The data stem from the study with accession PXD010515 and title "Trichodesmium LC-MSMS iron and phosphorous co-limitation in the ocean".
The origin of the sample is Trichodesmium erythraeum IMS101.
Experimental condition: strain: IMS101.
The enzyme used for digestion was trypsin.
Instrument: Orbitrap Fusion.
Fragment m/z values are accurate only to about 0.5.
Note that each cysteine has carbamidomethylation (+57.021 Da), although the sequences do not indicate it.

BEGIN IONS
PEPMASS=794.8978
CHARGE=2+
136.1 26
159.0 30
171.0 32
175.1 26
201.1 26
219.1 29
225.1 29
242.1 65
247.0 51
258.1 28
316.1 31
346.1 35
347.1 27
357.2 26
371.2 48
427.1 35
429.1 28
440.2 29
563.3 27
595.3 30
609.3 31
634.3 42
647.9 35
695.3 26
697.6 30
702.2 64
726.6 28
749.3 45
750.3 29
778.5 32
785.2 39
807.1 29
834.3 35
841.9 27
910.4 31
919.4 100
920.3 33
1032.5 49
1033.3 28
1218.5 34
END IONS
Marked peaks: y5 at 563.3; y6 +A at 634.3; y7 +D at 749.3; y9 +GL at 919.4; y10 +L at 1032.5; y11 +W at 1218.5; b2 +IQ at 242.1; b3 +E at 371.2; y2-NH3 at 201.1; b2-NH3 at 225.1; W immonium at 159.0; y9 isotope at 920.3; y10 isotope at 1033.3
Candidate: IQEWLGLDAEESAK [0.99]
Chemical formula: C70H109N17O25
Monoisotopic mass: 1587.7781 Da
Precursor error: +1.9 ppm
Explained intensity: 39%
Source protein: Uncharacterized protein (Tery_2131, Q113F9)
Residues: 271-284
Organism: Trichodesmium erythraeum
Measured neutral mass: 1587.781 Da
Stretches of unproven order: I1-Q2, G6-L7, E10-K14